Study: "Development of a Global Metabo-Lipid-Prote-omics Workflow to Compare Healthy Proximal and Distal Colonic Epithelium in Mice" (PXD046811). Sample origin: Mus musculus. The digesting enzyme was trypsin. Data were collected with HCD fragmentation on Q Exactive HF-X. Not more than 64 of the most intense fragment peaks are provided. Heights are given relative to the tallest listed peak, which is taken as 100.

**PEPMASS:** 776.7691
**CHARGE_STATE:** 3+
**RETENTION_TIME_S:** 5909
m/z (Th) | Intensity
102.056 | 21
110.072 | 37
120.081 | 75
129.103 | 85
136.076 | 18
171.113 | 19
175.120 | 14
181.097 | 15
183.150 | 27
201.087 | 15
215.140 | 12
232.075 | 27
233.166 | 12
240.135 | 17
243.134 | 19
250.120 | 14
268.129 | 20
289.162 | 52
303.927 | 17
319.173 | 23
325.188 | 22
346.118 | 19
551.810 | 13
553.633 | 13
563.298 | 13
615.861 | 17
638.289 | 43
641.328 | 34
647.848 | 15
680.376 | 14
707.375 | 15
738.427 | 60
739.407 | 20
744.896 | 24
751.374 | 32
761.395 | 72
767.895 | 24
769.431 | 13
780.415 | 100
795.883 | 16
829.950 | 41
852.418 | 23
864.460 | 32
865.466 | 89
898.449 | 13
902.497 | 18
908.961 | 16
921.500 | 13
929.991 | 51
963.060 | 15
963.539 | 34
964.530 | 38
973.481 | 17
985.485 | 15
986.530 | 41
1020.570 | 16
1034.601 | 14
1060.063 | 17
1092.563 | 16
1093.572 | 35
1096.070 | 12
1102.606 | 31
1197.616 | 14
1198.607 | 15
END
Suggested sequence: DPAGRPLLLTPVLSHPIFDNR, 0.99
Mass error: +4.5 ppm
From protein: Transcription factor p65 (Rela, Q04207)
Location: 167-187
Neutral mass: 2327.285 Da
Order taken from the database: P2-L7, L8-T10, P16-F18
Marked peaks:
* 110.07 = Imm-H
* 120.08 = Imm-F
* 175.12 = y1
* 289.16 = y2
* 615.86 = b12++
* 647.85 = y11++
* 707.38 = b7
* 738.43 = y20+++
* 761.40 = y6
* 898.45 = y7
* 963.06 = b18++
* 985.49 = y8
* 1020.57 = b19++
* 1034.60 = b10
* 1197.62 = y10
Probably co-isolated: AC[Carbamidomethyl]NLEVILGFDGSR (2+), giving b2 232.08, y3 319.17, b3 346.12, y6 638.29, y7 751.37, y8 864.46, y10 1092.56